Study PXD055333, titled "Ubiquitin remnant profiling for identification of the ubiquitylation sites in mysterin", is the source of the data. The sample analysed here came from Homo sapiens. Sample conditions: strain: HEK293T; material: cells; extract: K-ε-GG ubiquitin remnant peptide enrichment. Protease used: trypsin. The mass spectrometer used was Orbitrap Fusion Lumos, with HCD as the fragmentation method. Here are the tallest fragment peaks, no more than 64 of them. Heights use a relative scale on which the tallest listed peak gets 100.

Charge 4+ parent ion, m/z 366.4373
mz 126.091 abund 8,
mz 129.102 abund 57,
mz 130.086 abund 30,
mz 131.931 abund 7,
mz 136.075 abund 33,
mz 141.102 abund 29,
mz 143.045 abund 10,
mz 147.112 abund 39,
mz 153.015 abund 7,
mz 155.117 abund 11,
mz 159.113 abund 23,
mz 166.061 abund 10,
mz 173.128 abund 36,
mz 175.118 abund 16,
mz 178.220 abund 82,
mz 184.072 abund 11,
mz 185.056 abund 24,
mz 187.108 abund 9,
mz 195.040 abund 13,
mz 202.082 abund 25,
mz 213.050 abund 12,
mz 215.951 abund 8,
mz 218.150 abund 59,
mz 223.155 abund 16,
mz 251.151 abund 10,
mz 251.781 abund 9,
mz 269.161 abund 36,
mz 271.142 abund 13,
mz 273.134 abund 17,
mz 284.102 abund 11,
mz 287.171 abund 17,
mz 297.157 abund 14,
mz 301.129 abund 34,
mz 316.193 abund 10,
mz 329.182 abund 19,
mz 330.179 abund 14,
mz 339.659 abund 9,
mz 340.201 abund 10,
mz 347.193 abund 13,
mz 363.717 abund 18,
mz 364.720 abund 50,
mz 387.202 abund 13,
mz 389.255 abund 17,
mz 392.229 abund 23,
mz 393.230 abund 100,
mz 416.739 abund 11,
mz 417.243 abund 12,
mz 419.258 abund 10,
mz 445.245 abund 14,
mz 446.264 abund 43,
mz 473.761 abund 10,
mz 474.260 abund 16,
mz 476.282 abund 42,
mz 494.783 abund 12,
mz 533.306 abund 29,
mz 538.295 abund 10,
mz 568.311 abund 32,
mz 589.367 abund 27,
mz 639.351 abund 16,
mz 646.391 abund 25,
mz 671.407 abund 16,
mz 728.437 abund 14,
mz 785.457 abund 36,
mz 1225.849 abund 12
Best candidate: DNTSVYHISGK[GG]K - 0.98
Modifications: a diglycine remnant of ubiquitin on K11; Intensity explained: 22%; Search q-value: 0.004; Source protein: Structural maintenance of chromosomes protein 4 (SMC4, Q9NTJ3); Position in protein: 192-203; Taxon: Homo sapiens; Residues the ladder does not order: D1-V5, S9-G10
Peak annotations: y1-18 = 129.10, y1 = 147.11, imm(Y) = 136.08, y1-17 = 130.09, y4 = 533.31, a2 = 202.08, y5 = 646.39, y6(2+) = 392.23, y2 = 389.26, internal-SGK[GG] = 387.20, b2-17 = 213.05, y7(2+) = 473.76